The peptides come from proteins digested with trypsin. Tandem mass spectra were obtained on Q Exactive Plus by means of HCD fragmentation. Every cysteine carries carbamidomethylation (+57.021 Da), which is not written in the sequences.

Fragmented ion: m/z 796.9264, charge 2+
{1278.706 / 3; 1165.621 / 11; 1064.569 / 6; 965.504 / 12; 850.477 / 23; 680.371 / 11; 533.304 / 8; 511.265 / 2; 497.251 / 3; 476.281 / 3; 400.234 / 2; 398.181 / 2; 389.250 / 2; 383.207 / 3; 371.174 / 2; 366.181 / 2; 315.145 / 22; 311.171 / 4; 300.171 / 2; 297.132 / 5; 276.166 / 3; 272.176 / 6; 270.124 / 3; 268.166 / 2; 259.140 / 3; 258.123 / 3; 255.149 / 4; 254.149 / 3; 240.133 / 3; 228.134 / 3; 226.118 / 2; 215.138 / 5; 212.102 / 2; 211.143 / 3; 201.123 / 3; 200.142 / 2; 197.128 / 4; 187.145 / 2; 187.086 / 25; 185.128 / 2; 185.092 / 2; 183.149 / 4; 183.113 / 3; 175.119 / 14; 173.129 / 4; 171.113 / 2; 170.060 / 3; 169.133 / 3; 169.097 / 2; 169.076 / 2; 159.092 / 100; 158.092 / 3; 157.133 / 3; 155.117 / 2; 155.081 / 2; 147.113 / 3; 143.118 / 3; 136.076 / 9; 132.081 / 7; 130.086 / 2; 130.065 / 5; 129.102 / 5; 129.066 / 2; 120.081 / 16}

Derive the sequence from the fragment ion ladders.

The precursor m/z of 796.9264 at charge 2+ translates to a neutral mass of 1591.838 Da.

Series: y; read from: C-terminus; start: water plus a proton (19.018):
y1 175.119: +156.101 = R
y2 276.166: +101.047 = T
y3 389.250: +113.084 = L/I
y4 476.281: +87.031 = S
y5 533.304: +57.023 = G
y6 680.371: +147.067 = F
y8 850.477: +170.106 = a gap that fits A + V, or G + L/I (order open)
y9 965.504: +115.027 = D
y10 1064.569: +99.065 = V
y11 1165.621: +101.052 = T
y12 1278.706: +113.085 = L/I
Beyond the last y ion, up to the whole peptide (MH+): 314.14 = a gap that fits Q + W (order open)

b fragments, read from the N-terminus, starting with one proton (1.007):
b ion 129.066: +128.059 = a gap that fits Q, or A + G (order open)
b ion 315.145: +186.079 = W

What the steps support is [gap 128.059]WLTVD[gap 170.106]FGSLTR; they leave the rest open. L = Leu or Ile.

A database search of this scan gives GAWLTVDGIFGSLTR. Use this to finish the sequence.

128.059 = GA (calculated 128.059)
170.106 = GI (calculated 170.106)
The peptide's calculated mass is 1591.836 Da.

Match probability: 99%
Ion assignments: 120.081 Imm-F, 129.066 b2, 143.118 internal-GI-CO, 158.092 y1-NH3, 159.092 Imm-W, 171.113 internal-GI, 173.129 internal-TV-CO, 175.119 y1, 183.113 internal-TV-H2O, 187.145 internal-LT-CO, 197.128 internal-LT-H2O, 201.123 internal-TV, 215.138 internal-LT, 258.123 internal-AW, 259.140 y2-NH3, 272.176 internal-WL-CO, 276.166 y2, 297.132 b3-H2O, 300.171 internal-WL, 315.145 b3, 389.250 y3, 476.281 y4, 511.265 b5-H2O, 533.304 y5, 680.371 y6, 850.477 y8, 965.504 y9, 1064.569 y10, 1165.621 y11, 1278.706 y12